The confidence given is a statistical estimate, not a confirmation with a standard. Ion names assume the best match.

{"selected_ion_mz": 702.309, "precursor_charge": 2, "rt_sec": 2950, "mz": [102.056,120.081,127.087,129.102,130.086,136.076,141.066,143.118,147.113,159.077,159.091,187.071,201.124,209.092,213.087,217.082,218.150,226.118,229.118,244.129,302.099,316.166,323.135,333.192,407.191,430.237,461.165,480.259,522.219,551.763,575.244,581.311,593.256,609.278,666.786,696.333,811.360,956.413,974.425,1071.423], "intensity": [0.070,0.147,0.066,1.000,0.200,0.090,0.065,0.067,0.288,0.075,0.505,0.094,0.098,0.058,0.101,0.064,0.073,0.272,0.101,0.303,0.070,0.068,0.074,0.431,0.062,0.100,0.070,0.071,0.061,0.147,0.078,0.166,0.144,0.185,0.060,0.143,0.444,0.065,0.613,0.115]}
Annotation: y1 147.113, y2 333.192, y3 480.259, y4 581.311, y5 696.333, y6 811.360, y7 974.425, y8²⁺ 551.763, y9²⁺ 609.278, y10²⁺ 666.786, b2 187.071, b3 302.099, b5 593.256, b9 1071.423, y1-H2O 129.102, y1-NH3 130.086, y2-NH3 316.166, y7-H2O 956.413, b5-H2O 575.244, a2 159.077, DT internal 217.082, DK internal 244.129, DKY internal 407.191, DDKY internal 522.219, immonium F 120.081, immonium Y 136.076, immonium W 159.091
Peptide: ADDKYN(deam)DTFWK
Est. probability: 99%
Elemental formula: C64H86N14O22
Protein: Endoplasmin (HSP90B1, P14625)
Residues: 476-486
Protein's organism: Homo sapiens
Neutral mass: 1402.603 Da
Residues the ladder does not order: none

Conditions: The material is from Homo sapiens. Lysis, acetone precipitation, two-step trypsin digestion; some samples high-pH fractionated; nano-LC (100 cm column, 3 h gradient) on Orbitrap, data-dependent HCD; MaxQuant SILAC (13C6 Arg/Lys) quantification. Sample conditions: strain: HCA2-hTert; material: primary fibroblasts; genotype: ATG7 knockout; treatment: heavy SILAC labeling (13C6 Arg, 13C6 Lys); time: 2 days of labeling; medium: SILAC MEM with 15% dialyzed FBS; setting: confluent quiescent culture. Fragmentation = HCD.